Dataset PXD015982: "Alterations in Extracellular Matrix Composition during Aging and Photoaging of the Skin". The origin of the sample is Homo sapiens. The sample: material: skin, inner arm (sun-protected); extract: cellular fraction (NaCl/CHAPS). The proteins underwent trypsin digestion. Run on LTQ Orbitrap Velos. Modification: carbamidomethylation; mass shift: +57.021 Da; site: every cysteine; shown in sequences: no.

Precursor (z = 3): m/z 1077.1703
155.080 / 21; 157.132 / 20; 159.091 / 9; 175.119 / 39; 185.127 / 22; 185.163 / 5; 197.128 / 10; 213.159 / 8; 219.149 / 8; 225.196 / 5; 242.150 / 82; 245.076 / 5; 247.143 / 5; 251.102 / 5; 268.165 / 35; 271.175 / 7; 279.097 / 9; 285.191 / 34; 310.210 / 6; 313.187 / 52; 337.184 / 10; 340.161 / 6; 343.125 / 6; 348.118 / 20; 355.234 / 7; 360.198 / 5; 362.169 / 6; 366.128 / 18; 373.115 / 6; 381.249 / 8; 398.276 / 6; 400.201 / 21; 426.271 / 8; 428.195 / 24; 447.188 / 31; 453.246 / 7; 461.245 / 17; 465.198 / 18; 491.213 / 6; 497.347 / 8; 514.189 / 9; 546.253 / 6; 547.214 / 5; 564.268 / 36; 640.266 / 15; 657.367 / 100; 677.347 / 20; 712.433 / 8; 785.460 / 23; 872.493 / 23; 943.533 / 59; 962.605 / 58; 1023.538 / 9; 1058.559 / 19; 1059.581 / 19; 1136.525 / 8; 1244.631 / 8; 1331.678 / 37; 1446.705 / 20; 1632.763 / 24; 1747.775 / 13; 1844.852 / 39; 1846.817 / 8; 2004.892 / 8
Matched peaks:
155.080 internal PG
157.132 a2
159.091 Imm-W
175.119 y1
185.127 b2
185.163 internal LV-CO
197.128 internal PV
213.159 internal LV
242.150 b3
268.165 internal PGL
285.191 a4
313.187 b4
355.234 internal LGAL
360.198 y3
373.115 internal CPD
398.276 a5
426.271 b5
428.195 internal PGLC
461.245 y4
514.189 internal PDWD
657.367 y6
785.460 y7
872.493 y8
943.533 y9
1058.559 y10
1136.525 y20^2+
1244.631 y11
1331.678 y12
1446.705 y13
1632.763 y14
1844.852 y16
2004.892 y17
Peptide call: ALGALVDSCAPGLCPDWDSWDASKPVTNAR - 99%
Modifications: only the fixed ones
Monoisotopic mass: 3228.4968 Da
Mass error: -2.4 ppm
Matched intensity: 66%
Bonds covered: 19 of 29
Source protein: Filamin-A (FLNA, P21333)
Protein positions: 197-226
Taxon: Homo sapiens